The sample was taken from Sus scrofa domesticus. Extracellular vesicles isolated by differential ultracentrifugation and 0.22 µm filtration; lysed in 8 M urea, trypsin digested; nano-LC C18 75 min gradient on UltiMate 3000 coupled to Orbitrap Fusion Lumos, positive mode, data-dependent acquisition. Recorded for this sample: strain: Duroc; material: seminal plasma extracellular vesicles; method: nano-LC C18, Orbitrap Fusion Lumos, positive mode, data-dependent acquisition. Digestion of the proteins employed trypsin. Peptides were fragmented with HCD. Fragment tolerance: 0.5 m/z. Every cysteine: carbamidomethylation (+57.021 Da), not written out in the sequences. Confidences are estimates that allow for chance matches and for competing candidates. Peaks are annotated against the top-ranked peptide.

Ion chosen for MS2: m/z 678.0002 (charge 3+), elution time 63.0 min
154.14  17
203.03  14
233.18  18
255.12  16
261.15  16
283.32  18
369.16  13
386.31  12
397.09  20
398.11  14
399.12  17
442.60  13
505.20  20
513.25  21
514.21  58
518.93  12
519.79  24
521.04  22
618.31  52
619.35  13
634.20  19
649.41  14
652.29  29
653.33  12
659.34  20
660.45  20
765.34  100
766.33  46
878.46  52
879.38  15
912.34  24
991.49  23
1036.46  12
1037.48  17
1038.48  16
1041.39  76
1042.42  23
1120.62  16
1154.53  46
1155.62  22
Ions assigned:
- 505.20: y4
- 618.31: y5
- 765.34: y6
- 878.46: y7
- 991.49: y8
- 1120.62: y9
- 203.03: b2
- 397.09: b4
- 283.32: b6(2+)
- 652.29: b7
- 912.34: b9
- 1041.39: b10
- 521.04: b10(2+)
- 1154.53: b11
- 369.16: a4
- 634.20: b7-18 or b12(2+)
- 619.35: y5+i
- 653.33: b7+i
- 766.33: y6+i
- 879.38: y7+i
- 1042.42: b10+i
- 1155.62: b11+i
Putative peptide: DSGHPASPYEIIFLRDSQ, very high, 99%
Modified residues: none | Elemental formula: C90H134N24O30 | Calculated monoisotopic mass: 2030.9698 Da | Precursor error: +4.4 ppm | Intensity explained: 67% | Bond coverage: 10 of 17 | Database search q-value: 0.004 | Cleavage: one end was not made by the enzyme | Order taken from the database: D1-S2, G3-H4, P5-A6, P8-Y9, R15-Q18